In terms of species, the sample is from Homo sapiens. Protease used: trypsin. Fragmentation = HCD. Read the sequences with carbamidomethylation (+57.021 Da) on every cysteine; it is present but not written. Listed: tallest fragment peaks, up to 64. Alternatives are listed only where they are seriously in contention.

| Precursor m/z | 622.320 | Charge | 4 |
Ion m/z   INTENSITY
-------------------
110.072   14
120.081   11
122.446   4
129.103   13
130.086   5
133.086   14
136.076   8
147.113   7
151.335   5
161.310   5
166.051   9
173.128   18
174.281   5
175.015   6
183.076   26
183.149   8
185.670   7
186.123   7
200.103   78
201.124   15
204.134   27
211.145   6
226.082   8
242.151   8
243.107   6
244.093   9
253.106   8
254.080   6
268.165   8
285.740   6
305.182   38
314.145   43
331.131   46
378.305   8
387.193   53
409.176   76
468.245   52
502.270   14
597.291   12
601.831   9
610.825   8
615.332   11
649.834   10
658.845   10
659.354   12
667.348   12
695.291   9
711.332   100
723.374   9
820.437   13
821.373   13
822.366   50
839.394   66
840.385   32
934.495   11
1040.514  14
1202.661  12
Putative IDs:
- AQNPLGSQHISLSLSLQNEYTGK via the M+1 peak: 50%
- AQNPLGSQ(deam)HISLSLSLQNEYTGK: 35%
- something else: 15%
From protein: Sialic acid-binding Ig-like lectin 12 (SIGLEC12, Q96PQ1)
Position in protein: 448-470
Marked peaks for the first candidate:
147.113 y1
204.134 y2
305.182 y3
468.245 y4
597.291 y5
711.332 y6
839.394 y7
200.103 b2
314.145 b3
667.348 b13²⁺
129.103 y1-H2O
130.086 y1-NH3
186.123 y2-H2O
821.373 y7-H2O
822.366 y7-NH3
183.076 b2-NH3
173.128 int. IS-CO
183.149 int. PL-CO
201.124 int. IS
211.145 int. PL
226.082 int. NE-H2O
242.151 int. LQ
243.107 int. QN
244.093 int. NE
268.165 int. PLG
110.072 imm(H)
136.076 imm(Y)